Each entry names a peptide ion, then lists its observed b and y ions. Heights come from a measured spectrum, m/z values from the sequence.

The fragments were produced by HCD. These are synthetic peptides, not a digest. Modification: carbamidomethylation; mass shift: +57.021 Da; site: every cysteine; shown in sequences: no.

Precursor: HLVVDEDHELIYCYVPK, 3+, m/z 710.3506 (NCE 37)
mz:147.113 int:29.0 = y1; mz:244.166 int:100.0 = y2; mz:251.150 int:73.0 = b2; mz:343.234 int:5.0 = y3; mz:350.219 int:15.0 = b3; mz:449.287 int:5.0 = b4; mz:473.225 int:21.0 = b8++; mz:537.746 int:81.0 = b9++; mz:564.314 int:6.0 = b5; mz:594.288 int:70.0 = b10++
mz:650.830 int:26.0 = b11++; mz:666.328 int:3.0 = y5; mz:693.357 int:4.0 = b6; mz:732.362 int:4.0 = b12++; mz:808.384 int:26.0 = b7; mz:812.377 int:2.0 = b13++; mz:829.391 int:5.0 = y6; mz:942.475 int:4.0 = y7; mz:945.442 int:4.0 = b8; mz:1055.559 int:2.0 = y8
mz:1074.485 int:6.0 = b9; mz:1187.569 int:4.0 = b10; mz:1300.653 int:4.0 = b11

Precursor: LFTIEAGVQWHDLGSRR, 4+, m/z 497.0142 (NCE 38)
mz:175.119 int:75.0 = y1; mz:261.160 int:34.0 = b2; mz:294.682 int:32.0 = y5++; mz:352.196 int:9.0 = y6++; mz:362.207 int:8.0 = b3; mz:420.725 int:30.0 = y7++; mz:475.274 int:4.0 = y4; mz:513.765 int:48.0 = y8++; mz:577.794 int:29.0 = y9++; mz:588.358 int:50.0 = y5
mz:627.329 int:11.0 = y10++; mz:655.839 int:37.0 = y11++; mz:691.358 int:75.0 = y12++; mz:703.385 int:13.0 = y6; mz:755.888 int:100.0 = b13++; mz:812.421 int:14.0 = y14++; mz:840.443 int:5.0 = y7; mz:862.945 int:4.0 = y15++; mz:1026.523 int:3.0 = y8

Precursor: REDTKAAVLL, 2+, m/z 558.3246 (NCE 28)
mz:132.102 int:2.1 = y1; mz:245.186 int:42.7 = y2; mz:286.151 int:2.1 = b2; mz:315.664 int:2.1 = b5++; mz:344.254 int:3.1 = y3; mz:351.182 int:6.2 = b6++; mz:386.701 int:29.2 = b7++; mz:401.178 int:15.6 = b3; mz:436.235 int:93.8 = b8++; mz:492.777 int:100.0 = b9++
mz:502.226 int:6.2 = b4; mz:630.321 int:25.0 = b5; mz:701.358 int:16.7 = b6; mz:715.471 int:5.2 = y7; mz:772.395 int:29.2 = b7; mz:871.463 int:47.9 = b8; mz:984.547 int:3.1 = b9

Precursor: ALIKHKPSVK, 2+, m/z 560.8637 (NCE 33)
mz:147.113 int:69.0 = y1; mz:185.128 int:38.0 = b2; mz:246.181 int:11.0 = y2; mz:333.213 int:11.0 = y3; mz:348.214 int:10.0 = y6++; mz:412.261 int:28.0 = y7++; mz:430.266 int:100.0 = y4; mz:468.803 int:31.0 = y8++; mz:487.811 int:19.0 = b9++; mz:525.345 int:15.0 = y9++
mz:558.361 int:41.0 = y5; mz:691.461 int:19.0 = b6; mz:695.420 int:79.0 = y6; mz:823.515 int:48.0 = y7; mz:936.599 int:18.0 = y8; mz:974.615 int:11.0 = b9